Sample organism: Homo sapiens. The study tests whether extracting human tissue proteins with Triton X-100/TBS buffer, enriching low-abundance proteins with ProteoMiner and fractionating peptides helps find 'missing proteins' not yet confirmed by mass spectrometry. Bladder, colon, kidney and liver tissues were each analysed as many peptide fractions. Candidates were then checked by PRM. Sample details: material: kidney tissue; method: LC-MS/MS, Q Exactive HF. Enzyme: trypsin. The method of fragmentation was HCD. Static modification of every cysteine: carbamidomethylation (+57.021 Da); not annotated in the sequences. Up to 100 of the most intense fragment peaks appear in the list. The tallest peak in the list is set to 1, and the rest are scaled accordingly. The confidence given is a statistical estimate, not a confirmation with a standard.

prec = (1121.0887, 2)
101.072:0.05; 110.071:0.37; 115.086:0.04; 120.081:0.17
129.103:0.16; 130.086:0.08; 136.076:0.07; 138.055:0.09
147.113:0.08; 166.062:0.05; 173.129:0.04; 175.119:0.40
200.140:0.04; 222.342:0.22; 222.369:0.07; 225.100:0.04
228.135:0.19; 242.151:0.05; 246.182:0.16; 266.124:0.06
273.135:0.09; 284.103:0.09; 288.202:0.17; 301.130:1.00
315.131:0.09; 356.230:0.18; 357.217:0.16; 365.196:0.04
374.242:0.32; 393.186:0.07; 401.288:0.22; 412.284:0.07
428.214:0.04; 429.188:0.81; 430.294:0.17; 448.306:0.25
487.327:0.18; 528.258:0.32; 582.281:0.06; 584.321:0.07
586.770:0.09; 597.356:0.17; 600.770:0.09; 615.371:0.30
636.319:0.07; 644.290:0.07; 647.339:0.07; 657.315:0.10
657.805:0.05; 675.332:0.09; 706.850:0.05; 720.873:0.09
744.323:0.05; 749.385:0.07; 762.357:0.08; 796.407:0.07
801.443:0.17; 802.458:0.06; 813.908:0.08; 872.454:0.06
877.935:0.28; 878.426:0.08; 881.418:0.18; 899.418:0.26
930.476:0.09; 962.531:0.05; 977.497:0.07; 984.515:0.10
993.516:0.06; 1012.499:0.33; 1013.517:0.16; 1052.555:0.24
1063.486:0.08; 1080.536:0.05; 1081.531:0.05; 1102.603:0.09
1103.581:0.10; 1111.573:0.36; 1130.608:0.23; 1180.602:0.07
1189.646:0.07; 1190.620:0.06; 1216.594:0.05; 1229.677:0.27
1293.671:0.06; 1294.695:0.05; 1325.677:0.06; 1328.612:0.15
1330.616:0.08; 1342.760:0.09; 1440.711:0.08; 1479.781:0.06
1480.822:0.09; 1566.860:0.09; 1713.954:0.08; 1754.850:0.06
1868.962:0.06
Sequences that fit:
1) YHQVFSHIVSLEGQEIQVK (confidence 0.99)
Elemental formula: C102H157N27O30 | Precursor mass error: +1.7 ppm | Share of listed intensity explained: 60% | Protein: Zinc finger CCHC domain-containing protein 8 (ZCCHC8, Q6NZY4) | Protein's organism: Homo sapiens | Precursor neutral mass: 2240.163 Da | Order taken from the database: Y1-H2, S10-L11, Q14-E15
Annotated peaks: 101.072: imm. Q, 110.071: imm. H, 120.081: imm. F, 129.103: y1-18, 130.086: y1-17, 136.076: imm. Y, 147.113: y1, 200.140: QV-28 internal, 225.100: SH internal, 228.135: QV internal, 242.151: IQ internal, 246.182: y2, 266.124: HQ internal, 273.135: a2, 301.130: b2, 315.131: EGQ internal, 356.230: y3-18, 357.217: y3-17, 365.196: HQV internal, 374.242: y3, 428.214: LEGQ internal, 429.188: b3, 487.327: y4, 528.258: b4, 647.339: b11-18^2, 657.315: b5-18, 675.332: b5, 720.873: b12^2, 749.385: b13^2, 762.357: b6, 801.443: y7, 877.935: b15^2, 881.418: b7-18, 899.418: b7, 930.476: y8, 962.531: y17-17^2, 1012.499: b8, 1111.573: b9, 1130.608: y10, 1180.602: b10-18, 1229.677: y11, 1293.671: b11-18, 1342.760: y12, 1440.711: b12, 1566.860: y14, 1754.850: b15